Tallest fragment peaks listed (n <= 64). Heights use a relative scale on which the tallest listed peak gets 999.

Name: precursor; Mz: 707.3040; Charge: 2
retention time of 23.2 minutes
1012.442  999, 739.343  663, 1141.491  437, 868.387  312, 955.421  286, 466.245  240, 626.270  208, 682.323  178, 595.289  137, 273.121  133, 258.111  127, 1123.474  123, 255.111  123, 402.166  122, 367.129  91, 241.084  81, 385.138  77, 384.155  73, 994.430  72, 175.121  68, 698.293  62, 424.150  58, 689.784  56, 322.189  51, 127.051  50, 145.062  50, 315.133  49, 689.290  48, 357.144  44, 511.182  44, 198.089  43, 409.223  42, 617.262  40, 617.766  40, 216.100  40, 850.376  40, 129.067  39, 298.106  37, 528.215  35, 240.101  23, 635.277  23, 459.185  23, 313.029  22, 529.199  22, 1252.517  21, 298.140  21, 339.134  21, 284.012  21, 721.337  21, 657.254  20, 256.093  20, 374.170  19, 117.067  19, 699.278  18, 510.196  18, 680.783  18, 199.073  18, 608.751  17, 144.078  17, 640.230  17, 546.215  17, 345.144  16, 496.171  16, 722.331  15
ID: GSQEGSEGSEGSFR
Assignment confidence: 0.99
Mods: none
Chemical formula: C55H84N18O26
Theoretical neutral mass: 1412.5804 Da
Cleavages seen: 12 of 13
Source protein: Forkhead box protein N3 (FOXN3, O00409)
Observed mass: 1412.593 Da
Order not fixed by the main ion series: G1-S2
Fragment assignments:
175.121  y(1)
322.189  y(2)
409.223  y(3)
466.245  y(4)
595.289  y(5)
682.323  y(6)
739.343  y(7)
868.387  y(8)
955.421  y(9)
1012.442  y(10)
1141.491  y(11)
635.277  y(12)^2+
145.062  b(2)
273.121  b(3)
402.166  b(4)
459.185  b(5)
546.215  b(6)
721.337  y(7)-18
850.376  y(8)-18
994.430  y(10)-18
1123.474  y(11)-18
1252.517  y(12)-17
626.270  y(12)-18^2+
127.051  b(2)-18
255.111  b(3)-18
256.093  b(3)-17
384.155  b(4)-18
385.138  b(4)-17
528.215  b(6)-18
529.199  b(6)-17
657.254  b(7)-18
117.067  a(2)
374.170  a(4)
698.293  parent-18^2+
198.089  int SQ-18
216.100  int SQ
240.101  int QE-18
258.111  int QE
315.133  int QEG
345.144  int SQE

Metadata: The origin of the sample is Homo sapiens. Digestion was done with trypsin. Fragmentation method: HCD.